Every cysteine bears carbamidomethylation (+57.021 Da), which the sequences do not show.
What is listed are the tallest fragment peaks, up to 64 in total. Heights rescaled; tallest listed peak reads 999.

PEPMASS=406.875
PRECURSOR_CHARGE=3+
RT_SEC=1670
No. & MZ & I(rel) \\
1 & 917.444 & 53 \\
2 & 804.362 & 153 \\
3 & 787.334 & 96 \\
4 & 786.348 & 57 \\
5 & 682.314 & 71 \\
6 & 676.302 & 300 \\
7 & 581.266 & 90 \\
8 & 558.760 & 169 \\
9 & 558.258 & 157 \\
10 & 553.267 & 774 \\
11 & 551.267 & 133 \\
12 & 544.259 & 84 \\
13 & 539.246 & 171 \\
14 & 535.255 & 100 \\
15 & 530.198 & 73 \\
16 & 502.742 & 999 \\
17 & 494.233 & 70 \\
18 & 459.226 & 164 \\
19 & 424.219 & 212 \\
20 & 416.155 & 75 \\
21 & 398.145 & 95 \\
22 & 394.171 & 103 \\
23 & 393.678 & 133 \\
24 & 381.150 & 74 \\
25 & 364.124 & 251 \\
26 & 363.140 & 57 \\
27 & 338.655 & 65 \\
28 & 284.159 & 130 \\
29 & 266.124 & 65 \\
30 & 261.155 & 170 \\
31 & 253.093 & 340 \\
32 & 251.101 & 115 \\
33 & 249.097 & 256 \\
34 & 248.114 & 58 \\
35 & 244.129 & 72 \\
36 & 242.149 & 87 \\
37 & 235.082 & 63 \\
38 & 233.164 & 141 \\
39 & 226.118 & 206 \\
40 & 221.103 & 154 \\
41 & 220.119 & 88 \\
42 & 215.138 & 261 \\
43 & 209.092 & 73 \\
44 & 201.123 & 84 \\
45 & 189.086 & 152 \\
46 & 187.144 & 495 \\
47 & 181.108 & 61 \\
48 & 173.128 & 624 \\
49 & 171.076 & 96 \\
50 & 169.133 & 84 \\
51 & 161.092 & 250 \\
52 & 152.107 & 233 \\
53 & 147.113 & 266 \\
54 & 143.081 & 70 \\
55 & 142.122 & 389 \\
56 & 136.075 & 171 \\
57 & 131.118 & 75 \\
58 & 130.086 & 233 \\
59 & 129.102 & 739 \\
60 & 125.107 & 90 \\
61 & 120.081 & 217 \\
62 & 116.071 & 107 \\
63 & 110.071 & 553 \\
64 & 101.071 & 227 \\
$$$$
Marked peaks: 147.113 y1 +K; 261.155 y2 +N; 424.219 y3 +Y; 539.246 y4 +D; 676.302 y5 +H; 338.655 y5²⁺; 804.362 y6 +Q; 917.444 y7 +L; 459.226 y7²⁺; 502.742 y8²⁺ +S; 553.267 y9²⁺ +T; 215.138 b2 +LT; 129.102 y1-H2O; 130.086 y1-NH3; 244.129 y2-NH3; 786.348 y6-H2O; 787.334 y6-NH3; 393.678 y6-H2O²⁺; 394.171 y6-NH3²⁺; 494.233 y8-NH3²⁺; 544.259 y9-H2O²⁺; 284.159 b3-H2O; 187.144 a2; 161.092 int. TS-CO; 171.076 int. TS-H2O; 173.128 int. SL-CO; 189.086 int. TS; 201.123 int. SL; 242.149 int. LQ; 253.093 int. HD; 266.124 int. QH; 381.150 int. QHD; 416.155 int. HDY; 530.198 int. HDYN; 101.071 Q immonium; 110.071 H immonium; 136.075 Y immonium
Top hit: LTSLQHDYNK (confident, 99%)
Modified residues: none
Calculated monoisotopic mass: 1217.6041 Da
Explained intensity: 71%
Bonds covered: 9 of 9
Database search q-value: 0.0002
From protein: Major antigen (Bma-lfi-1.2, A0A4E9EQ38)
Species: Brugia malayi
Observed mass: 1217.603 Da
Residues whose order the peaks leave open: none

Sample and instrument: Species of origin: Brugia malayi. Conditions of this sample: material: whole worms; time: adult female; treatment: PNGase F deglycosylation in 18O water; extract: total tryptic peptides (no enrichment). Peptides were produced with trypsin as the protease. Recorded with HCD fragmentation (instrument: Q Exactive).